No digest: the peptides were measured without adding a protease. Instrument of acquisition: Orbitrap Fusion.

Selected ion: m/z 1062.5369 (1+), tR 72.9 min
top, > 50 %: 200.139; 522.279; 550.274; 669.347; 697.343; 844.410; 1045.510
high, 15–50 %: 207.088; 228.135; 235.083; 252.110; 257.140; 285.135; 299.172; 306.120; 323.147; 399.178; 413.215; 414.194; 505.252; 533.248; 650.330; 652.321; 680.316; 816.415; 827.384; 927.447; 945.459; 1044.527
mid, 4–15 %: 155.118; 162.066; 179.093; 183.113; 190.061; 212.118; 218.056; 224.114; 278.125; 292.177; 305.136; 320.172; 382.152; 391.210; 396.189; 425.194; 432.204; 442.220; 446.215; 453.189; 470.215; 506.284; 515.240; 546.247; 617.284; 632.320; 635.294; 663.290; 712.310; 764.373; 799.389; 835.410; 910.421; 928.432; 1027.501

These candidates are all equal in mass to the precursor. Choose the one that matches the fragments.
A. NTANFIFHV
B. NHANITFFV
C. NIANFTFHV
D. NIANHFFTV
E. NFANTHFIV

Candidate D. b and y ion matches: 1 for A, 4 for B, 7 for C, 10 for D and 1 for E.

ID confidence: very strong, 99%
Fragment matches:
200.139,a2
224.114,internal NH-CO
228.135,b2
252.110,internal NH
257.140,internal HF-CO
285.135,internal HF
299.172,b3
323.147,internal ANH
396.189,b4-NH3
399.178,internal NHF
413.215,b4
432.204,internal HFF
470.215,internal ANHF
522.279,a5
533.248,b5-NH3
546.247,internal NHFF
550.274,b5
632.320,y5-H2O
650.330,y5
669.347,a6
680.316,b6-NH3
697.343,b6
764.373,y6
816.415,a7
827.384,b7-NH3
835.410,y7
844.410,b7
927.447,b8-H2O
928.432,b8-NH3
945.459,b8
1044.527,precursor-H2O
1045.510,precursor-NH3